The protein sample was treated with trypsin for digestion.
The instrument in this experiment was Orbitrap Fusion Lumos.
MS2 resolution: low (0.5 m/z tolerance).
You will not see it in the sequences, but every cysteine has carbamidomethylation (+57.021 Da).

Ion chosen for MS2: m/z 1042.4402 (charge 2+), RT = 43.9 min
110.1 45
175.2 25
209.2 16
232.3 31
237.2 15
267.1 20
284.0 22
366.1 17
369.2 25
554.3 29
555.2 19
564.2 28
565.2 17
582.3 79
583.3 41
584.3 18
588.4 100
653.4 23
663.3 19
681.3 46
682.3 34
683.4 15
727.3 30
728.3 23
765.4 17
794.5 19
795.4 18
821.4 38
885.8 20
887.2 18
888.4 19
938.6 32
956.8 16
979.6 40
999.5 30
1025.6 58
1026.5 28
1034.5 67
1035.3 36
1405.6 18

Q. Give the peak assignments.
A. [(175.2, "y1 +R"), (232.3, "y2 +G"), (369.2, "y3 +H"), (727.3, "y6 +PTC"), (887.2, "y7 +C"), (582.3, "b5"), (681.3, "b6 +V"), (794.5, "b7 +L"), (564.2, "b5-H2O"), (663.3, "b6-H2O"), (554.3, "a5"), (653.4, "a6"), (110.1, "immonium H")]

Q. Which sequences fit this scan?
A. ESVEHVLCNECPTCHGR
ID confidence: near certain, 99%

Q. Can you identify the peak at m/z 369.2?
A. The annotation at m/z 369.2 is y3, which stands for the last 3 residues (HGR), charge 1+.

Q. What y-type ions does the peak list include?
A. y1, y2, y3, y6 and y7.